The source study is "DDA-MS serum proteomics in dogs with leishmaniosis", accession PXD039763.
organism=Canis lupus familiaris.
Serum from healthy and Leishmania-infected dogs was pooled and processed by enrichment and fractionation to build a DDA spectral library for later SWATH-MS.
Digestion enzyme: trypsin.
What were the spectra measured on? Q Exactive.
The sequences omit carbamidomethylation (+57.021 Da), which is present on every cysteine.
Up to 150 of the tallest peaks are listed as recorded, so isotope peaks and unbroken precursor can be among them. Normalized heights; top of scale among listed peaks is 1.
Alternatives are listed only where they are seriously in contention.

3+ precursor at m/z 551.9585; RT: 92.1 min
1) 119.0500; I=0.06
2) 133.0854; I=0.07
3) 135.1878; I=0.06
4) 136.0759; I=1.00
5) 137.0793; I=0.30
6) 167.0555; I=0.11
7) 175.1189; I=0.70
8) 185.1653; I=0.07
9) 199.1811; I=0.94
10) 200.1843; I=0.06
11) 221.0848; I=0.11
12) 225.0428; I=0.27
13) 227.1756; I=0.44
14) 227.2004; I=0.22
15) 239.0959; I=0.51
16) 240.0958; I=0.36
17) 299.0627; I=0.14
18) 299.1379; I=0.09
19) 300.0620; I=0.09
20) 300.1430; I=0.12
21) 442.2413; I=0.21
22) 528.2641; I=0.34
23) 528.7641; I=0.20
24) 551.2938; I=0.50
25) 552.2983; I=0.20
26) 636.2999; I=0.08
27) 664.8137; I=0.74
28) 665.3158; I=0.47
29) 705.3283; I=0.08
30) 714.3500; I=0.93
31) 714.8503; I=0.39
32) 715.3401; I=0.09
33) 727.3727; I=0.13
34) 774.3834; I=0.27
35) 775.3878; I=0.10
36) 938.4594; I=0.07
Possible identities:
  LLVDGTGN(+0.98)RPSGVPDR (0.90)
Intensity explained: 53% | Backbone bonds with an ion: 6 of 15 | Precursor neutral mass: 1652.854 Da | Stretches of unproven order: D4-T6, G7-N8, P10-D15
Identified fragments: y1 (175.1189), a2 (199.1811), a2 13C (200.1843), b2 (227.1756), y8(2+) (442.2413), y10(2+) (528.2641), y10(2+) 13C (528.7641), y13(2+) (664.8137), y13(2+) 13C (665.3158), y14(2+) (714.3500), y14(2+) 13C (714.8503), y7 (727.3727)